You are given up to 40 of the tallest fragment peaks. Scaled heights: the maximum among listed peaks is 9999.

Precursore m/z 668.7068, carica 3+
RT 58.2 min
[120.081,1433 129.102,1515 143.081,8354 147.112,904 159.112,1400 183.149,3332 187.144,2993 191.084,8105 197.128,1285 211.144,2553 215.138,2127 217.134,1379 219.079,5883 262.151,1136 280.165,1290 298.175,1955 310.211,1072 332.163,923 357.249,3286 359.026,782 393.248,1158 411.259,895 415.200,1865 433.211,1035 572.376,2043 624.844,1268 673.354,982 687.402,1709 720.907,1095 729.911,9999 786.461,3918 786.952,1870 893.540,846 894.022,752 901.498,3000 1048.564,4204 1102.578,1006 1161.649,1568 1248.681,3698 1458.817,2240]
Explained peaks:
y_1 +K: 147.11
y_3 +PL: 357.25
y_5 +SK: 572.38
y_6 +D: 687.40
y_8 +DV: 901.50
y_9 +F: 1048.56
y_10 +L: 1161.65
y_11 +S: 1248.68
y_11^2: 624.84
y_13 +PL: 1458.82
y_13^2: 729.91
b_2 +SM: 219.08
b_3 +L: 332.16
b_4 +T: 433.21
y_1-18: 129.10
y_13-18^2: 720.91
b_4-18: 415.20
a_2: 191.08
LP-28 internal: 183.15
LT-28 internal: 187.14
LT-18 internal: 197.13
LP internal: 211.14
LT internal: 215.14
PLS-18 internal: 280.17
PLS internal: 298.18
LPLS internal: 411.26
PLSLFD internal: 673.35
imm F: 120.08
Interpretation: SMLTLPLSLFDVDSKPLK (firm, 99%)
Modified residues: none | Share of listed intensity explained: 76% | Protein match: Ubl carboxyl-terminal hydrolase 18 (USP18, Q9UMW8) | Location: 190-207 | Species: Homo sapiens | Observed mass: 2003.099 Da | Residues whose order the peaks leave open: S1-M2, P6-L7, D11-V12, S14-K15, P16-L17

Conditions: Sample: Homo sapiens. The spectra were recorded with HCD fragmentation.